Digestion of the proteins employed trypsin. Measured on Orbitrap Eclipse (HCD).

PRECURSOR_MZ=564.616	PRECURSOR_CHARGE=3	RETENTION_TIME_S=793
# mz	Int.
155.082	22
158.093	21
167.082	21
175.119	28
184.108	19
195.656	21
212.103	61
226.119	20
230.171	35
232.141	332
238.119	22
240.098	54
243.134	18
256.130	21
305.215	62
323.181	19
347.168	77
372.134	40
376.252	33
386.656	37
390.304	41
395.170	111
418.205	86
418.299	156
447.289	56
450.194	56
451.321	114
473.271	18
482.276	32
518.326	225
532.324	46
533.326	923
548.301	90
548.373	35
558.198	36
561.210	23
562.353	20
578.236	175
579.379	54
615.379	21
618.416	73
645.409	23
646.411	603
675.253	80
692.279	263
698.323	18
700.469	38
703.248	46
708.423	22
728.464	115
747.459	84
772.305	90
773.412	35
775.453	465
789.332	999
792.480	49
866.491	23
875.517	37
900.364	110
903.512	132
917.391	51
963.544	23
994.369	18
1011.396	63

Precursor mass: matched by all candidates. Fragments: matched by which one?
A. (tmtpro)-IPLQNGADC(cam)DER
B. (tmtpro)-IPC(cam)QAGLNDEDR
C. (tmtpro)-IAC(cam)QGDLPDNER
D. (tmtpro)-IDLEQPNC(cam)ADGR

D: (tmtpro)-IDLEQPNC(cam)ADGR. Matched ions (b and y): 2 for A, 2 for B, 3 for C and 14 for D.

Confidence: secure
Annotation:
y1-NH3+ 158.09
y1+ 175.12
internal PN-CO 184.11
internal PN 212.10
internal QP 226.12
y2+ 232.14
internal LE 243.13
intact tag 305.22
y3+ 347.17
internal PNC(cam) 372.13
y7-NH3++ 386.66
a1+ 390.30
y7++ 395.17
y4+ 418.21
b1+ 418.30
y8-H2O++ 450.19
b2+ 533.33
internal PNC(cam)AD 558.20
y5-NH3+ 561.21
y5+ 578.24
a3+ 618.42
b3+ 646.41
y6-NH3+ 675.25
y6+ 692.28
a4+ 747.46
y7-NH3+ 772.31
b4+ 775.45
y7+ 789.33
a5+ 875.52
y8-NH3+ 900.36
b5+ 903.51
y8+ 917.39